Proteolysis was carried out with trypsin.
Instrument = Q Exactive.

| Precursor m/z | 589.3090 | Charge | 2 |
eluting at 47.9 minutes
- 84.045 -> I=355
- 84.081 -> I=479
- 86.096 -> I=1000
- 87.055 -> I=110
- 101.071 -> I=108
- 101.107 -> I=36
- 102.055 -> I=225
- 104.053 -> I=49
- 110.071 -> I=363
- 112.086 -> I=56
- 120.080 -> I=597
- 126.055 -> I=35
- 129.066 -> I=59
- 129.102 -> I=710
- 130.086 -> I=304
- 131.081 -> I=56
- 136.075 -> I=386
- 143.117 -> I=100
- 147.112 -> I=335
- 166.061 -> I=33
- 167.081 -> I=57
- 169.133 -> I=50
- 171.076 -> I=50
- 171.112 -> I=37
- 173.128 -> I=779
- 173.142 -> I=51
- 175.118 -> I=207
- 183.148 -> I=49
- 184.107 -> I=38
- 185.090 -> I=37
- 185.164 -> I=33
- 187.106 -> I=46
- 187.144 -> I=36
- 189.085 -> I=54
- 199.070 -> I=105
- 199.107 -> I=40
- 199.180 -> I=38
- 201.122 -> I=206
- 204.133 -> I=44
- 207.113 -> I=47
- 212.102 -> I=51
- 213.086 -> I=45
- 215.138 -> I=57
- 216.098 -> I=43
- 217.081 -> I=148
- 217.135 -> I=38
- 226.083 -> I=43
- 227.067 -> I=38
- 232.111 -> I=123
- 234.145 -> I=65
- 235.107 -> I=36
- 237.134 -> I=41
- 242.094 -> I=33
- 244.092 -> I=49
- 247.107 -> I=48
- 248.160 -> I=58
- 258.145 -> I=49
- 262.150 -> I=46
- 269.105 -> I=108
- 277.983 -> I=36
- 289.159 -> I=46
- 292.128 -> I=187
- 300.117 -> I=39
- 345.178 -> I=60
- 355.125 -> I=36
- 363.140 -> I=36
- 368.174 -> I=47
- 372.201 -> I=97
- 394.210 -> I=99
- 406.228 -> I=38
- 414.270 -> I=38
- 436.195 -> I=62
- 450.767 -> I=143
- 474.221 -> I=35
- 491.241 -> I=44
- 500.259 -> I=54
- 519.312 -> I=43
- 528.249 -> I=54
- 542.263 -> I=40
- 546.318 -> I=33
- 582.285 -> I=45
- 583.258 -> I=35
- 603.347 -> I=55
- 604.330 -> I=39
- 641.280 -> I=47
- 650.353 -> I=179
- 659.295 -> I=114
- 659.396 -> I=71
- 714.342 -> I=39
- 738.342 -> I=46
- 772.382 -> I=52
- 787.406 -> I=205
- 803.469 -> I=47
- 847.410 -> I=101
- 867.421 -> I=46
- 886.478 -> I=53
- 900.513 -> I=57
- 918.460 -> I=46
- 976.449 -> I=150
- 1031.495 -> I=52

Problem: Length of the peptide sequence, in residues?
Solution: The peptide has 11 residues.

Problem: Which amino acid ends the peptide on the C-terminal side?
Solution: The residue is lysine (K).

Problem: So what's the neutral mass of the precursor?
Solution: It comes to 1176.603 Da, via (m/z − 1.00728) × 2.

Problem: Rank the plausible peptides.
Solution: SGFVHMIASTK
Estimated probability: 90%
Next best: -

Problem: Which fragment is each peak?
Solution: imm. K-NH3 (84.081), imm. L/I (86.096), imm. K (101.107), imm. M (104.053), imm. H (110.071), imm. F (120.080), y1-H2O+ (129.102), y1-NH3+ (130.086), y1+ (147.112), y2+ (248.160), b3+ (292.128), internal VHM (368.174), y7++ (394.210), y4+ (406.228), a5+ (500.259), y5+ (519.312), b5+ (528.249), b6-H2O+ (641.280), y6+ (650.353), b6+ (659.295), b7+ (772.382), y7+ (787.406), y8+ (886.478), b10+ (1031.495)

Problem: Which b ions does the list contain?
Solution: b3, b5, b6, b7 and b10.

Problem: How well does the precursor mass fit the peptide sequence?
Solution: That is an error of +6.2 ppm, since the calculated m/z is 589.3053.

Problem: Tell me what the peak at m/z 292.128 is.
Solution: m/z 292.128, ion b3+, the first 3 residues (SGF), charge 1+.

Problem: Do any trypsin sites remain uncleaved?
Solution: Count: 0.